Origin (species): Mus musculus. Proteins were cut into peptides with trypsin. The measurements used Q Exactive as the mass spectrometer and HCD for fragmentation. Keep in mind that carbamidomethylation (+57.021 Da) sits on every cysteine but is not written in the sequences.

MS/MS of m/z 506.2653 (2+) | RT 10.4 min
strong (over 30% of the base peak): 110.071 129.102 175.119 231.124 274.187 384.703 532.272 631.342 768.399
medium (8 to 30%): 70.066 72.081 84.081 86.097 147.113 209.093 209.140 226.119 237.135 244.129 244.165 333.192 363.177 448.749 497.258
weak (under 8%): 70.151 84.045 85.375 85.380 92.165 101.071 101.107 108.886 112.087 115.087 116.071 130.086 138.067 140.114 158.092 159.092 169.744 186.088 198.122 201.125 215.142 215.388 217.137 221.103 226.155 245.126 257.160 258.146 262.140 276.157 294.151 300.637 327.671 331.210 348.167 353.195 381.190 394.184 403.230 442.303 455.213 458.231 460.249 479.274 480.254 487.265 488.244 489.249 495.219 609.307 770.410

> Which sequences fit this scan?
DKHVEEVR (0.99)

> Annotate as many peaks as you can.
384.703: y_6^2+ | 110.071: imm H | 631.342: y_5 | 768.399: y_6 | 274.187: y_2 | 532.272: y_4 | 175.119: y_1 | 84.081: imm K-NH3 | 226.119: b_2-H2O | 363.177: b_3-H2O | 209.140: int HV-CO | 237.135: int HV | 244.129: b_2 | 448.749: y_7^2+ | 497.258: prec-H2O^2+ | 72.081: imm V | 403.230: y_3 | 158.092: y_1-NH3 | 495.219: int HVEE | 112.087: imm R-NH3 | 480.254: b_4 | 381.190: b_3 | 101.107: imm K | 257.160: y_2-NH3 | 353.195: a_3 | 84.045: imm E-H2O

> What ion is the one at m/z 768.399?
You are looking at y_6 at m/z 768.399, which corresponds to the last 6 residues (HVEEVR), charge 1+.

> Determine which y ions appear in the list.
y1, y2, y3, y4, y5, y6 and y7.

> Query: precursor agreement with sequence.
The theoretical m/z is 506.2645, which gives an error of +1.5 ppm.

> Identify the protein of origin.
Stathmin (Stmn1, P54227), residues 127 to 134.